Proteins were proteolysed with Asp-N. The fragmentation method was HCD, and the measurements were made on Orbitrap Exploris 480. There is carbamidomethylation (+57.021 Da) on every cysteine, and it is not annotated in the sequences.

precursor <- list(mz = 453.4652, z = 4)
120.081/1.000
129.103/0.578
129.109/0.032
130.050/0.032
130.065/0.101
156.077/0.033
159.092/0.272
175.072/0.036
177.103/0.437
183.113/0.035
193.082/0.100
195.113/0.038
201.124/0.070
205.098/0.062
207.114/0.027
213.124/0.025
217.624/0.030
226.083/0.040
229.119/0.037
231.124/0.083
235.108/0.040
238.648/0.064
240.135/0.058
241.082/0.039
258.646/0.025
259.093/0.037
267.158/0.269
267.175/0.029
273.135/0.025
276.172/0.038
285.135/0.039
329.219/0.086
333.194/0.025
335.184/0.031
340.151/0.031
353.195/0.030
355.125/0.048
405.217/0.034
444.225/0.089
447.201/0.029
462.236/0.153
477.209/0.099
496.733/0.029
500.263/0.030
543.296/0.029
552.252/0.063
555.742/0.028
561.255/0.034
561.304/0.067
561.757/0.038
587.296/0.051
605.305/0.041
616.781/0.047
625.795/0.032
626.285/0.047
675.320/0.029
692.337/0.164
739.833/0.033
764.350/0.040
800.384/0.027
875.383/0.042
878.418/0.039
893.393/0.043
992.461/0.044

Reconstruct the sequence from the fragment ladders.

The precursor ion at m/z 453.4652 carries charge 4+, so its neutral mass is 1809.832 Da.

Series: y; read from: C-terminus; start: water plus a proton (19.018):
y2 193.082: +174.064 = a mass that would fit S + S
y3 340.151: +147.069 = F
y4 477.209: +137.058 = H
y5 605.305: +128.096 = K
y6 692.337: +87.032 = S
y7 878.418: +186.081 = W
y8 992.461: +114.043 = N
Final y -> MH+: 818.38 = an unread stretch

In the b series, reading runs from the N-terminus and begins at a proton (1.007):
b2 205.098: +204.091 = tentatively F + G, order unknown
b3 333.194: +128.096 = K
b4 462.236: +129.042 = E
b5 561.304: +99.068 = V

Across the two ladders, b 561.304 to the complement of y 992.461: 258.08 = a mass that would fit E + E

So far the sequence reads [204.091 Da]KEV[258.08 Da]NWSKHF[174.064 Da], with masses in place of the unread parts.

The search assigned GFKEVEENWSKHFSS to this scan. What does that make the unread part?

204.091 = GF (calculated 204.090)
258.08 = EE (calculated 258.085)
174.064 = SS (calculated 174.064)
Peptide mass: 1809.832 Da (calculated).

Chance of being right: 99%
Explained peaks: 120.081 (F immonium), 177.103 (a2), 159.092 (W immonium), 692.337 (y6), 462.236 (b4), 193.082 (y2), 477.209 (y4), 444.225 (b4-H2O), 201.124 (internal EV-CO), 561.304 (b5), 552.252 (y9-H2O^2), 205.098 (b2), 587.296 (y5-H2O), 992.461 (y8), 605.305 (y5), 235.108 (internal FS), 241.082 (internal EE-H2O), 285.135 (internal HF), 878.418 (y7), 276.172 (internal FK), 561.757 (y9^2+i), 259.093 (internal EE), 229.119 (internal EV), 175.072 (y2-H2O), 561.255 (y9^2), 405.217 (internal FKE), 739.833 (y12^2), 335.184 (internal SKH-H2O), 340.151 (y3), 353.195 (internal SKH), 500.263 (internal SKHF), 496.733 (y8^2), 543.296 (b5-H2O), 207.114 (internal FS-CO), 333.194 (b3)